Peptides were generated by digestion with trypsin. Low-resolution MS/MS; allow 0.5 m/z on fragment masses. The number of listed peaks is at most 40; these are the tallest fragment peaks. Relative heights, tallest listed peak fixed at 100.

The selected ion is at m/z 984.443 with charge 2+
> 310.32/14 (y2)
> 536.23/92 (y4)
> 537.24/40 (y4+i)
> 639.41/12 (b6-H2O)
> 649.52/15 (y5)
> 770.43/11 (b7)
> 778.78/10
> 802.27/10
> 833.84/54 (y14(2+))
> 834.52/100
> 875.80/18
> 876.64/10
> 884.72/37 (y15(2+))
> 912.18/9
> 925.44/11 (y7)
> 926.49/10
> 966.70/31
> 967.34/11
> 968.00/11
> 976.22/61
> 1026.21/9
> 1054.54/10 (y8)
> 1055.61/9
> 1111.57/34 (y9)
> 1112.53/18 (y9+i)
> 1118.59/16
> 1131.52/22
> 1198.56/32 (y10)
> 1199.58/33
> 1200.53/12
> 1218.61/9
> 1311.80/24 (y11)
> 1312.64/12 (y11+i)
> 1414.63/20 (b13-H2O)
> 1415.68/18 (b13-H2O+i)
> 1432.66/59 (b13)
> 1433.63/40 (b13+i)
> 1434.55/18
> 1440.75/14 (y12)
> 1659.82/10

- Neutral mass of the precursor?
  A neutral mass of 1966.871 Da follows from (m/z − 1.00728) × 2.

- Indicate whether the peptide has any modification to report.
  Yes, namely oxidation on M11.

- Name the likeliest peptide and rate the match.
  EATPEELSGEM(ox)ELPEYK
Posterior probability: 99%
Alternatives: none found

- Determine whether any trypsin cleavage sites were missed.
  No.

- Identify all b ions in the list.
  b7 and b13.